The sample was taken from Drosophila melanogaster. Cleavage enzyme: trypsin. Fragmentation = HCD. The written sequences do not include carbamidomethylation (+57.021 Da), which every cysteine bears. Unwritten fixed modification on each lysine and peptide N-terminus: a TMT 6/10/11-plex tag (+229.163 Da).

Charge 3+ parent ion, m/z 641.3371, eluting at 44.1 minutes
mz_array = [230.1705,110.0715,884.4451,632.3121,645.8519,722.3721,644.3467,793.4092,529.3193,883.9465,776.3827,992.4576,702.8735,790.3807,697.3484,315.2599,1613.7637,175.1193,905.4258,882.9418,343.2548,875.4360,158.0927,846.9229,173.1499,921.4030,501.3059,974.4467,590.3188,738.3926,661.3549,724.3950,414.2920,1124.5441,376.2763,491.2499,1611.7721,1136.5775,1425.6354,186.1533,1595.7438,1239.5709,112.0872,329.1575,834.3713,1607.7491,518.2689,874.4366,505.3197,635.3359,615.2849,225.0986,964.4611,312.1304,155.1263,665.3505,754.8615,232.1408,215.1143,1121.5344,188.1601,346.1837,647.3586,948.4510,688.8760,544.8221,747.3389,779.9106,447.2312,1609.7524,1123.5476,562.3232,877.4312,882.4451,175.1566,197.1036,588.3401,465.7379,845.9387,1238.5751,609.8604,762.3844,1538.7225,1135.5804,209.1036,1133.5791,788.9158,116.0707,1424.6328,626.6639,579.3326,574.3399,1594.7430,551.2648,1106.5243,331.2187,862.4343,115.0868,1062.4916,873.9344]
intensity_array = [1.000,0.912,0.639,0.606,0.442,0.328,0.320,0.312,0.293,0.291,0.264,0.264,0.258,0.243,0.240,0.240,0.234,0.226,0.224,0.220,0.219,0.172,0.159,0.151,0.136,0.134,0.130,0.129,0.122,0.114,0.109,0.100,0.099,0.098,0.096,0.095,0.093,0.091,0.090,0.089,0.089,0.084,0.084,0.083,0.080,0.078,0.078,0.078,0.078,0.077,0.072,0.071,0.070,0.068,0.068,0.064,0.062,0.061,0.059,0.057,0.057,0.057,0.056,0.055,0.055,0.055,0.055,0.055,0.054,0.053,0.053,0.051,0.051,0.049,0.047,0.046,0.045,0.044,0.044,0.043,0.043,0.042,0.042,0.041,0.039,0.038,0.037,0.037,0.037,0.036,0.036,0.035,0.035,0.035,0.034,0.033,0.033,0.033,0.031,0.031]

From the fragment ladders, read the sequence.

For the precursor at m/z 641.3371 in charge state 3+, the neutral mass is 1920.989 Da.

With water plus a proton (19.018) as the starting point, the y ladder from the C-terminus reads:
y1 175.1193: +156.1015 = R
y2 232.1408: +57.0215 = G
y3 346.1837: +114.0429 = N
y4 447.2312: +101.0475 = T
y5 518.2689: +71.0377 = A
y6 632.3121: +114.0432 = N
y7 747.3389: +115.0268 = D
y8 834.3713: +87.0324 = S
y9 921.4030: +87.0317 = S
From the final y ion to the full peptide (MH+): 1000.59 = a stretch of undetermined residues

b series from the N-terminal end, starting value H+ (1.007):
b1 343.2548: +342.2475 = L/I with the terminal +229.16
b2 414.2920: +71.0372 = A
b3 529.3193: +115.0273 = D
b4 644.3467: +115.0274 = D

Given the precursor mass, the b ion at 644.3467 and the y ion at 921.4030 break bonds that are 357.25 apart: K(+229.16)

The matched peptide reads IADDKSSDNATNGR and has a calculated mass of 1920.991 Da. These steps cannot tell L from I.

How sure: high
Peaks accounted for:
m/z 112.0872: immonium R-NH3
m/z 158.0927: y1-NH3
m/z 175.1193: y1
m/z 215.1143: y2-NH3
m/z 230.1705: tag ion
m/z 232.1408: y2
m/z 315.2599: a1
m/z 329.1575: y3-NH3
m/z 343.2548: b1
m/z 346.1837: y3
m/z 414.2920: b2
m/z 447.2312: y4
m/z 501.3059: b5^2+
m/z 518.2689: y5
m/z 529.3193: b3
m/z 544.8221: b6^2+
m/z 579.3326: b7-H2O^2+
m/z 588.3401: b7^2+
m/z 615.2849: y6-NH3
m/z 632.3121: y6
m/z 635.3359: p-H2O^3+
m/z 644.3467: b4
m/z 645.8519: b8^2+
m/z 647.3586: int DKSS
m/z 697.3484: y11^2+
m/z 702.8735: b9^2+
m/z 738.3926: b10^2+
m/z 747.3389: y7
m/z 754.8615: y12^2+
m/z 779.9106: b11-H2O^2+
m/z 788.9158: b11^2+
m/z 790.3807: y13^2+
m/z 834.3713: y8
m/z 845.9387: b12^2+
m/z 921.4030: y9